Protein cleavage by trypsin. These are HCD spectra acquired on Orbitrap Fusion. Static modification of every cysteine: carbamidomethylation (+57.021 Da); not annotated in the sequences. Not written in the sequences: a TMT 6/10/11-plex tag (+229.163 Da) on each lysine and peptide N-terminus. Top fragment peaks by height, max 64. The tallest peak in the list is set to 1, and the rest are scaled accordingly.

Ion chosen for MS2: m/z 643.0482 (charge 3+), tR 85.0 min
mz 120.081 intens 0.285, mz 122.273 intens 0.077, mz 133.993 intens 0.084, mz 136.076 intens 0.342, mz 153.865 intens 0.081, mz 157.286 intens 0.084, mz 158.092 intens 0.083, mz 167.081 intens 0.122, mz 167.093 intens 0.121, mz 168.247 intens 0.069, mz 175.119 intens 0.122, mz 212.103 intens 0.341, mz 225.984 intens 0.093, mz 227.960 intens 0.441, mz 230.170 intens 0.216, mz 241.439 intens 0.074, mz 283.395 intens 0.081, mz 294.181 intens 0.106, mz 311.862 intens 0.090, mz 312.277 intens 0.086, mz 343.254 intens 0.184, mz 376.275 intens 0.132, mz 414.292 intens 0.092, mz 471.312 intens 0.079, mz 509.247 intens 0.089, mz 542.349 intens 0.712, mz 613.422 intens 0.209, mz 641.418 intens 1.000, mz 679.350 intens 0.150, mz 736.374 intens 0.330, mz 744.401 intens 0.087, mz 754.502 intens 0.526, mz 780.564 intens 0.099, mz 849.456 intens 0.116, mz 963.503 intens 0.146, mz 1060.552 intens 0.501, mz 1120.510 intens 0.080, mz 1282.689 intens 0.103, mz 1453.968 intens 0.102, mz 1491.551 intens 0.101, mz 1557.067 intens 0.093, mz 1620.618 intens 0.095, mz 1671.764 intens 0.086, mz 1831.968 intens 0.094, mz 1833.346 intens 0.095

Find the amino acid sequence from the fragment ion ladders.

Since the precursor at m/z 643.0482 has charge 3+, its neutral mass is 1926.123 Da.

Reading from the C-terminal end, the y series starts at water plus a proton (19.018):
y1 175.119: +156.101 = R
y 509.247: +334.128 = a stretch that the mass alone does not identify
y 679.350: +170.103 = perhaps A + V, or G + L/I (order unknown)
y 736.374: +57.024 = G
y 849.456: +113.082 = L/I
y 963.503: +114.047 = N
y 1060.552: +97.049 = P
How far from the last y ion to MH+? 866.58 = a stretch that the mass alone does not identify

Reading the b ions from the N-terminus, with a proton (1.007) as the start:
b1 343.254: +342.247 = L/I with the terminal +229.16
b2 414.292: +71.038 = A
b3 471.312: +57.020 = G
b4 542.349: +71.037 = A
b5 641.418: +99.069 = V
b6 754.502: +113.084 = L/I

Across the two ladders, b 754.502 to the complement of y 1060.552: 113.08 = L/I

From these steps alone: LAGAVLLPNLG[170.103 Da][334.128 Da]R. L stands for leucine or isoleucine, which have the same mass.

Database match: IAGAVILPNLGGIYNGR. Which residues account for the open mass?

- GI: calculated 170.106, observed 170.103
- YNG: calculated 334.128, observed 334.128
Total: 1926.125 Da calculated, 1926.123 Da from the precursor.

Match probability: 99%
Ions assigned:
641.418 → b5
542.349 → b4
754.502 → b6
1060.552 → y10
136.076 → imm Y
212.103 → int. PN
736.374 → y7
230.170 → cleaved tag
613.422 → a5
343.254 → b1
679.350 → y6
963.503 → y9
175.119 → y1
849.456 → y8
414.292 → b2
509.247 → y4
158.092 → y1-NH3
471.312 → b3